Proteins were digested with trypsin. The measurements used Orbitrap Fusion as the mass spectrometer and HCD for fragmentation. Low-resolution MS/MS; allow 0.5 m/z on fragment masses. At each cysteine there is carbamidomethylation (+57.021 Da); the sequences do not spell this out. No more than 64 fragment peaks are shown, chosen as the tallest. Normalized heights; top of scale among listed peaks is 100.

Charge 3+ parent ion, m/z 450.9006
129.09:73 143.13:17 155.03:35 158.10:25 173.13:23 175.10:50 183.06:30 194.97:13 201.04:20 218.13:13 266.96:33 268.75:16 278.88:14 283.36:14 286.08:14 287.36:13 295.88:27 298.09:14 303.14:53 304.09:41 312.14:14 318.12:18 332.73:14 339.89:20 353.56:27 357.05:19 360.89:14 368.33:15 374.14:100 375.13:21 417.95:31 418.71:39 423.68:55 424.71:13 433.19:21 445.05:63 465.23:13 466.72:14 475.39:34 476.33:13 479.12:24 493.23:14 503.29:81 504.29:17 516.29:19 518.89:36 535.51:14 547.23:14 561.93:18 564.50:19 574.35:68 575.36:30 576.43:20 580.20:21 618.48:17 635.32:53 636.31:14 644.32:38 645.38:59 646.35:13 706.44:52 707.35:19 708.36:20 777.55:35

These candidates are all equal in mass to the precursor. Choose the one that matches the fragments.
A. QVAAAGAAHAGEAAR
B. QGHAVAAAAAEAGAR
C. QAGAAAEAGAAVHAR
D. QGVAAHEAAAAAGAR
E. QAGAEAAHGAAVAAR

Answer: B (QGHAVAAAAAEAGAR). Matched fragment ions of the b and y series: 7 for A, 16 for B, 3 for C, 7 for D and 4 for E.

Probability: 99%
Fragment assignments: 374.14 y4 | 503.29 y5 | 574.35 y6 | 445.05 parent-H2O+++ | 645.38 y7 | 635.32 b7 | 303.14 y3 | 706.44 b8 | 175.10 y1 | 777.55 b9 | 575.36 y6 isotope | 158.10 a2 or y1-NH3 | 375.13 y4 isotope | 707.35 b8 isotope | 318.12 b7++ | 504.29 y5 isotope | 636.31 b7 isotope | 493.23 b5 | 646.35 y7 isotope